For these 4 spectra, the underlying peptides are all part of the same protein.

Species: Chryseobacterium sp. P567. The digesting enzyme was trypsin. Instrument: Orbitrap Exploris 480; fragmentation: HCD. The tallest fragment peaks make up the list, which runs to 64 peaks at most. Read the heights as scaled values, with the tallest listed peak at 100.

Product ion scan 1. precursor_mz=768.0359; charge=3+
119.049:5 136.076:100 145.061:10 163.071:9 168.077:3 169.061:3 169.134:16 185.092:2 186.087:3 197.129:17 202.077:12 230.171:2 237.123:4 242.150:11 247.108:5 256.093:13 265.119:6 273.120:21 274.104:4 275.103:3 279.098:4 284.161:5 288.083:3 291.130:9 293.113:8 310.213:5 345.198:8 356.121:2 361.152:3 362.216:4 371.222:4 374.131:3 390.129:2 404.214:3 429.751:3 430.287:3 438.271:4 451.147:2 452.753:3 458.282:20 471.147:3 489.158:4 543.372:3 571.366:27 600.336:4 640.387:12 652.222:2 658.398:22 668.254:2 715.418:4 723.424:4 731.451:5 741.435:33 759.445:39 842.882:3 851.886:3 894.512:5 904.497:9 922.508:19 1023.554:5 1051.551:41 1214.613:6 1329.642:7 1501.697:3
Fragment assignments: y2 +GS at 163.071, y3 +Q at 291.130, y4 +I at 404.214, y6 +PV at 600.336, b1 +(+229.16)-D at 345.198, b2 +L at 458.282, b3 +L at 571.366, b4 +S at 658.398, b5 +T at 759.445, b6 +Y at 922.508, b7 +E at 1051.551, b8 +Y at 1214.613, b9 +D at 1329.642, b11 +GD at 1501.697, y2-H2O at 145.061, y3-H2O at 273.120, y3-NH3 at 274.104, b4-H2O at 640.387, b5-H2O at 741.435, b6-H2O at 904.497, a2 at 430.287, a3 at 543.372, a5 at 731.451, a6 at 894.512, a7 at 1023.554, internal-PV-CO at 169.134, internal-SP at 185.092, internal-QG at 186.087, internal-PV at 197.129, internal-TY-CO at 237.123, internal-IQ at 242.150, internal-TY-H2O at 247.108, internal-TY at 265.119, internal-YE-H2O at 275.103, internal-YD at 279.098, internal-SPV at 284.161, internal-DGD at 288.083, internal-YE at 293.113, internal-PVI at 310.213, internal-GDNS at 374.131, internal-PVIQ at 438.271, internal-YDGD at 451.147, Y immonium at 136.076, cleaved tag at 230.171
Candidate: (+229.16)-DLLSTYEYDGDNSPVIQGS
Conf.: 99%

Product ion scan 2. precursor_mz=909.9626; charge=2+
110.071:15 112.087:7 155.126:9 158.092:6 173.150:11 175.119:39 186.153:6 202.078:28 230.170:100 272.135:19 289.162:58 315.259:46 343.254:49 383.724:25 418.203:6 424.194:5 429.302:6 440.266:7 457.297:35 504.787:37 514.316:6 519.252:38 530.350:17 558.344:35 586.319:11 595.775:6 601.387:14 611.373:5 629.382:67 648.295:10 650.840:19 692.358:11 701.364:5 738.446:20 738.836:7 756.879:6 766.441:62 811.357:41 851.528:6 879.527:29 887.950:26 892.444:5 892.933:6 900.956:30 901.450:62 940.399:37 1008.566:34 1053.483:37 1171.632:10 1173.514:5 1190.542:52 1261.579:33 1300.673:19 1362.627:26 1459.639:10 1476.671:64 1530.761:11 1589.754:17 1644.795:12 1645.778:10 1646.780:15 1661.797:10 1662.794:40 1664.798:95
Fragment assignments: y1 +R at 175.119, y2 +N at 289.162, y3 +E at 418.203, y4 +T at 519.252, y5 +E at 648.295, y6 +Y at 811.357, y7 +E at 940.399, y8 +I at 1053.483, y9 +H at 1190.542, y9(2+) at 595.775, y10 +A at 1261.579, y11 +T at 1362.627, y12 +N at 1476.671, y12(2+) at 738.836, b1 +(+229.16)-I at 343.254, b2 +N at 457.297, b3 +T at 558.344, b4 +A at 629.382, b5 +H at 766.441, b6 +I at 879.527, b6(2+) at 440.266, b7 +E at 1008.566, b7(2+) at 504.787, b8 +Y at 1171.632, b8(2+) at 586.319, b9 +E at 1300.673, b9(2+) at 650.840, b10(2+) +T at 701.364, b11 +E at 1530.761, b12 +N at 1644.795, y1-NH3 at 158.092, y2-NH3 at 272.135, y9-NH3 at 1173.514, y12-NH3 at 1459.639, b4-H2O at 611.373, b10-H2O(2+) at 692.358, b11-H2O(2+) at 756.879, a1 at 315.259, a2 at 429.302, a3 at 530.350, a4 at 601.387, a5 at 738.446, a6 at 851.528, precursor-H2O(2+) at 900.956, precursor-NH3(2+) at 901.450, internal-NTAH at 424.194, H immonium at 110.071, R-NH3 immonium at 112.087, cleaved tag at 230.170
Candidate: (+229.16)-INTAHIEYETENR
Conf.: 99%

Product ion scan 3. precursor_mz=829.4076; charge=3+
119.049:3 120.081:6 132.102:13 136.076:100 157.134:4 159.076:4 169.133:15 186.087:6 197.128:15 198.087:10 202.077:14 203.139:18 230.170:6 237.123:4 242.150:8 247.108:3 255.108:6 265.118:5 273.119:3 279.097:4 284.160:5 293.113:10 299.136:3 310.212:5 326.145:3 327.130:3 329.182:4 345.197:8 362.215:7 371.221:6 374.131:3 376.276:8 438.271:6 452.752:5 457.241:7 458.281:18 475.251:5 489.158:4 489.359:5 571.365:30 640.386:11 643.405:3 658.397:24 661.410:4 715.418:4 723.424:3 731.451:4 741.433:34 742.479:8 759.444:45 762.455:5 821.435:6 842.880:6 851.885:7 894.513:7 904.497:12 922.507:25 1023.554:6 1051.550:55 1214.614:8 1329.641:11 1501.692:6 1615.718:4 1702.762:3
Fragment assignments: y1 +L at 132.102, y2 +A at 203.139, y5 +QGS at 475.251, b1 +(+229.16)-D at 345.197, b2 +L at 458.281, b3 +L at 571.365, b4 +S at 658.397, b5 +T at 759.444, b6 +Y at 922.507, b7 +E at 1051.550, b8 +Y at 1214.614, b9 +D at 1329.641, b11 +GD at 1501.692, b12 +N at 1615.718, b13 +S at 1702.762, y4-H2O at 329.182, y5-H2O at 457.241, b4-H2O at 640.386, b5-H2O at 741.433, b6-H2O at 904.497, a5 at 731.451, a6 at 894.513, a7 at 1023.554, internal-SA at 159.076, internal-PV-CO at 169.133, internal-QG at 186.087, internal-PV at 197.128, internal-TY-CO at 237.123, internal-IQ at 242.150, internal-TY-H2O at 247.108, internal-QGS-H2O at 255.108, internal-TY at 265.118, internal-QGS at 273.119, internal-YD at 279.097, internal-SPV at 284.160, internal-YE at 293.113, internal-NSP at 299.136, internal-PVI at 310.212, internal-GDNS at 374.131, internal-PVIQ at 438.271, Y immonium at 136.076, cleaved tag at 230.170
Candidate: (+229.16)-DLLSTYEYDGDNSPVIQGSAL
Conf.: 99%

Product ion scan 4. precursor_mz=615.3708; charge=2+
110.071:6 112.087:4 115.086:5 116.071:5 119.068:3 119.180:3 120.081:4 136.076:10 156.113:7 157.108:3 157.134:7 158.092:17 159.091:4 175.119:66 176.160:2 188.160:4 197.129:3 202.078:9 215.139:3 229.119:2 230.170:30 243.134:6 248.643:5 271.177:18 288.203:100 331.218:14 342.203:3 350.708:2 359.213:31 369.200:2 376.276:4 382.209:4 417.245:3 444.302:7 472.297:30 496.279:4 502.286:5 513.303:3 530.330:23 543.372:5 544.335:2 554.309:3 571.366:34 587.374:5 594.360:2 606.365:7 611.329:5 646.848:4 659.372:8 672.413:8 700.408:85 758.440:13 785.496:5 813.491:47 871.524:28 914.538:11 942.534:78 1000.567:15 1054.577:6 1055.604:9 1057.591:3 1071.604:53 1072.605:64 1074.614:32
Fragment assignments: y1 +R at 175.119, y2 +L at 288.203, y3 +E at 417.245, y4 +L at 530.330, y5 +E at 659.372, y6 +V at 758.440, y7 +L at 871.524, b1 +(+229.16)-E at 359.213, b2 +L at 472.297, b3 +V at 571.366, b4 +E at 700.408, b5 +L at 813.491, b6 +E at 942.534, y1-H2O at 157.108, y1-NH3 at 158.092, y2-NH3 at 271.177, y4-NH3 at 513.303, a1 at 331.218, a2 at 444.302, a3 at 543.372, a4 at 672.413, a5 at 785.496, a6 at 914.538, precursor-H2O(2+) at 606.365, internal-EL-CO at 215.139, internal-VE at 229.119, internal-EL at 243.134, internal-LVE at 342.203, R-NH3 immonium at 112.087, cleaved tag at 230.170
Candidate: (+229.16)-ELVELELR
Conf.: 99%

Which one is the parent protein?
Elongation factor Tu (tuf, A0A0N0ZV85, Chryseobacterium indologenes).

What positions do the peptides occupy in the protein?
INTAHIEYETENR (63-75), ELVELELR (148-155), DLLSTYEYDGDNSPVIQGS (156-174), DLLSTYEYDGDNSPVIQGSAL (156-176).

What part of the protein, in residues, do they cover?
11% coverage, from 42 of 395 residues.